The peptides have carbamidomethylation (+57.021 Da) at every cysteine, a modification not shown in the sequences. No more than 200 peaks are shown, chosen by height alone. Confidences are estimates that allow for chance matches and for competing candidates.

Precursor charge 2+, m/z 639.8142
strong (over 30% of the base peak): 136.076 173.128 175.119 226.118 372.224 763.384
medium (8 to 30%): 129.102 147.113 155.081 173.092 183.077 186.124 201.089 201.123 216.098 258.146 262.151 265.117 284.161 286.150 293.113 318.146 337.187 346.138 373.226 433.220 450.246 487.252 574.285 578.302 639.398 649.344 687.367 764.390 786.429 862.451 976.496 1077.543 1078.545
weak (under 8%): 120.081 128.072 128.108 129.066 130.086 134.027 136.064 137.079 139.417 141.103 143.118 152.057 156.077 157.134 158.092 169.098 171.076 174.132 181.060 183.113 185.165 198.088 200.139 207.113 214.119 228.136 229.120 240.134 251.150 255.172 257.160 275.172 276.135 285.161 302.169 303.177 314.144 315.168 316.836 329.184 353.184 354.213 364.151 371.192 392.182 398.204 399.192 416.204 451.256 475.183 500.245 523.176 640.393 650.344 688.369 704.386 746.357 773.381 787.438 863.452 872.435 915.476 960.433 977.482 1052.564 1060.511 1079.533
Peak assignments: 129.10 y1-H2O, 130.09 y1-NH3, 136.08 imm. Y, 137.08 imm. Y M+1, 147.11 y1, 173.09 a2, 183.08 b2-H2O, 201.09 b2, 257.16 y2-H2O, 258.15 y2-NH3, 275.17 y2, 346.14 b3-H2O, 354.21 y3-H2O, 364.15 b3, 372.22 y3, 373.23 y3 M+1, 392.18 int YEV, 475.18 b4-H2O, 487.25 y4, 574.29 y5, 687.37 y6, 688.37 y6 M+1, 786.43 y7, 787.44 y7 M+1, 915.48 y8
Peptide matches:
#1 EAYEVLSDPQK: confident
Modifications: none
Elemental formula: C56H87N13O21
Share of listed intensity explained: 34%
Bonds covered: 9 of 10
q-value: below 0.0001
Taxon: Proteus mirabilis
Order taken from the database: E1-A2
Further peaks fit a co-eluting peptide: SLTNVNAQFQR/2 at m/z 639.33, with 175.12 y1, 201.12 b2, 302.17 b3, 303.18 y2, 450.25 y3, 578.30 y4, 649.34 y5, 763.38 y6, 862.45 y7, 976.50 y8, 1077.54 y9

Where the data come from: Species listed for the study: Candida albicans and Proteus mirabilis HI4320. The sample: strain: HI4320; medium: KBM cell culture medium; treatment: none (unconditioned medium); time: 5 h. Peptides were produced with trypsin as the protease. Instrument for these spectra: Q Exactive HF.